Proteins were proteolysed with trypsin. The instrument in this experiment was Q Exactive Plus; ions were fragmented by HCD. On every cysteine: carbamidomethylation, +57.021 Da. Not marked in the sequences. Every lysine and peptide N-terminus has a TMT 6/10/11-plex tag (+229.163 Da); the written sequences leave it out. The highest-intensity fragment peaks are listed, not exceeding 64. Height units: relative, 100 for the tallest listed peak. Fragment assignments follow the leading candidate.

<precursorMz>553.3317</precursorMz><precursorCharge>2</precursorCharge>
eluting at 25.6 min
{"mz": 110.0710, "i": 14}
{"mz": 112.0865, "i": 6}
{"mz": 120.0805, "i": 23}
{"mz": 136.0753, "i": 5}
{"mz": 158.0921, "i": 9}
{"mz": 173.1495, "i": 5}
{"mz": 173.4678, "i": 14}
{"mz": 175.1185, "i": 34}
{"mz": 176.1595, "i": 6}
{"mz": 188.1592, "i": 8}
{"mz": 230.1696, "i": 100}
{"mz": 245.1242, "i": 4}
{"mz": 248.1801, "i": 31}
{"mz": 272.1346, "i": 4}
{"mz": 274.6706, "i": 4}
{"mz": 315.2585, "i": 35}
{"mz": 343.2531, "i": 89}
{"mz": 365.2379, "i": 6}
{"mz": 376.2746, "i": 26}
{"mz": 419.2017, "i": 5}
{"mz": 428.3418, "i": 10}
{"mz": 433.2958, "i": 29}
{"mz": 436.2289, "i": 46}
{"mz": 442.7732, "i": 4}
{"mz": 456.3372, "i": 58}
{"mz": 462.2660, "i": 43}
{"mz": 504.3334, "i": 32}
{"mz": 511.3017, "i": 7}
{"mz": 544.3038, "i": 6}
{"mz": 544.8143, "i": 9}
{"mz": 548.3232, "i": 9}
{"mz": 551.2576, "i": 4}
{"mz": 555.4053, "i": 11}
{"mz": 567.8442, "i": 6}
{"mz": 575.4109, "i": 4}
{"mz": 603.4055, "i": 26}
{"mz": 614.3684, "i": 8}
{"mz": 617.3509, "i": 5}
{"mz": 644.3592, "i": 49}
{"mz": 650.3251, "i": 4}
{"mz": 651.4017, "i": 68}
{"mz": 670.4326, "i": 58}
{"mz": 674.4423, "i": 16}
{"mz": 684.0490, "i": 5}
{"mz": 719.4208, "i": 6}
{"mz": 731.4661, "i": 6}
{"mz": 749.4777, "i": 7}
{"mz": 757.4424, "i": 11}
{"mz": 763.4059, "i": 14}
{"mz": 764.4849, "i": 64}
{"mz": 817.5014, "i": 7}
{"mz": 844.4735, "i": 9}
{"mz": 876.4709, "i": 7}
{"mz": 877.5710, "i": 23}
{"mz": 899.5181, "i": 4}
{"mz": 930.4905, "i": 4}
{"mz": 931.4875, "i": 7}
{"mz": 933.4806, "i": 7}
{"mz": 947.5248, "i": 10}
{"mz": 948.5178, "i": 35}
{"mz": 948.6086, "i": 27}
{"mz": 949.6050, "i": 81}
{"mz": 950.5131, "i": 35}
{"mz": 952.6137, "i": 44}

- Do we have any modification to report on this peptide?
  No, none to report.

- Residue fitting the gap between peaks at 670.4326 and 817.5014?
  Taking the difference yields 147.0688, in agreement with phenylalanine (F), residue mass 147.0684.

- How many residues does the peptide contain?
  The peptide is 7 residues long.

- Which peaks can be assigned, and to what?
  175.1185 -> y1 | 436.2289 -> y3 | 551.2576 -> y4 | 650.3251 -> y5 | 763.4059 -> y6 | 343.2531 -> b1 | 456.3372 -> b2 | 555.4053 -> b3 | 670.4326 -> b4 | 817.5014 -> b5 | 158.0921 -> y1-NH3 | 272.1346 -> y2-NH3 | 419.2017 -> y3-NH3 | 315.2585 -> a1 | 428.3418 -> a2 | 544.8143 -> prec-NH3++ | 112.0865 -> immonium R-NH3 | 120.0805 -> immonium F | 230.1696 -> tag ion

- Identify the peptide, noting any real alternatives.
  ILVDFNR
Estimated confidence: confident, 99%
Probably mixed in: LWDLSSR, 2+, precursor 553.31. Ions: 462.2660 -> y4 | 644.3592 -> b3 | 757.4424 -> b4 | 844.4735 -> b5